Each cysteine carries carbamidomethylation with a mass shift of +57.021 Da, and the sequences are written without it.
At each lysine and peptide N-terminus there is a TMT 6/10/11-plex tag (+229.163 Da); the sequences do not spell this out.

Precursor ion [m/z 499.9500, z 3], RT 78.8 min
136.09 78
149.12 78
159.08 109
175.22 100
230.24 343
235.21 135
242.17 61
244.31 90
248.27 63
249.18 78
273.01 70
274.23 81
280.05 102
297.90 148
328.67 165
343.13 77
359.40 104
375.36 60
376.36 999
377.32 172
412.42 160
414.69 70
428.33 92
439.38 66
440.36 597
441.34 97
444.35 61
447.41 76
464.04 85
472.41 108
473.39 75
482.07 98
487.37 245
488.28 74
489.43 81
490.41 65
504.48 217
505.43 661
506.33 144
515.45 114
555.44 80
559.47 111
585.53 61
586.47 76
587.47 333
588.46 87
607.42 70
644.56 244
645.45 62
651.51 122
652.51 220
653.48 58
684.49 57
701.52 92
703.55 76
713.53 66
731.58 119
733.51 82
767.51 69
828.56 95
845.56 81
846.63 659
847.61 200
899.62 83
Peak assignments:
376.36: y1
505.43: y2
652.51: y3
767.51: y4
586.47: y8^2
440.36: b2
587.47: b3
644.56: b4
731.58: b5
846.63: b6
359.40: y1-NH3
487.37: y2-H2O
375.36: y4-H2O^2
447.41: y6-H2O^2
713.53: b5-H2O
828.56: b6-H2O
412.42: a2
559.47: a3
377.32: y1 13C
441.34: b2 13C
488.28: y2-H2O 13C
506.33: y2 13C
588.46: b3 13C
645.45: b4 13C
653.48: y3 13C
847.61: b6 13C
Best hit: PLFGSDFEK (confidence 0.99)
Modified residues: only the fixed ones
Precursor mass error: +0.1 ppm
Intensity explained: 61%
Bonds covered: 8 of 8
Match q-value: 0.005
Protein: Interferon regulatory factor 2-binding protein 1 (IRF2BP1, Q8IU81)
Position in protein: 190-198
Residues whose order the peaks leave open: none

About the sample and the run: The material is from Homo sapiens. enzyme=trypsin. How were the spectra acquired? On Orbitrap Fusion, using HCD. Low-resolution MS/MS; allow 0.5 m/z on fragment masses.